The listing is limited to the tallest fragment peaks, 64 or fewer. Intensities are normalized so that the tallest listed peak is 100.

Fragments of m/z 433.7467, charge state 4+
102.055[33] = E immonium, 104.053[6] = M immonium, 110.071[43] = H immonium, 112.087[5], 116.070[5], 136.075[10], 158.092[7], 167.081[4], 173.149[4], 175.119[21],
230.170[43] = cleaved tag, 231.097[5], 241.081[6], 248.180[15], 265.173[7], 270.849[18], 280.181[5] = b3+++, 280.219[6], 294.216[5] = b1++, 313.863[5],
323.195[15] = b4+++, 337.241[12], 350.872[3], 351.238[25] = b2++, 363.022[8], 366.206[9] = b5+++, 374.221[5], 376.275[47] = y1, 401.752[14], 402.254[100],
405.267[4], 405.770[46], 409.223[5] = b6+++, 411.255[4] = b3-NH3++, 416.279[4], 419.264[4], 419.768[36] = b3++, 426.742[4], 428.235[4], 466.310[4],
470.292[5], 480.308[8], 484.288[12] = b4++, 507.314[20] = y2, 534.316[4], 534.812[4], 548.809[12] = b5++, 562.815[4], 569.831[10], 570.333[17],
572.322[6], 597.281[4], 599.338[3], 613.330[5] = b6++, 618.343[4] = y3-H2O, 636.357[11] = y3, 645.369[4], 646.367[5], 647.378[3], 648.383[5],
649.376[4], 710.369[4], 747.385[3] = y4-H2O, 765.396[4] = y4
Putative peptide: [+229.1629]-K[+229.1629]NHEEEMK[+229.1629]
Match probability: 99%
Modifications: a TMT 6/10/11-plex tag on the N-terminus, a TMT 6/10/11-plex tag on K1 and a TMT 6/10/11-plex tag on K8; Cleavages seen: 7 of 7; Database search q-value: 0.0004; Measured neutral mass: 1730.958 Da; Order taken from the database: none

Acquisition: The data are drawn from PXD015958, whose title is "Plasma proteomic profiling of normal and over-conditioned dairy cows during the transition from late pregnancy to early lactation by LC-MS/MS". Organism(s): Bos taurus. Digestion enzyme: trypsin. Measurements were performed with Q Exactive Plus as the instrument.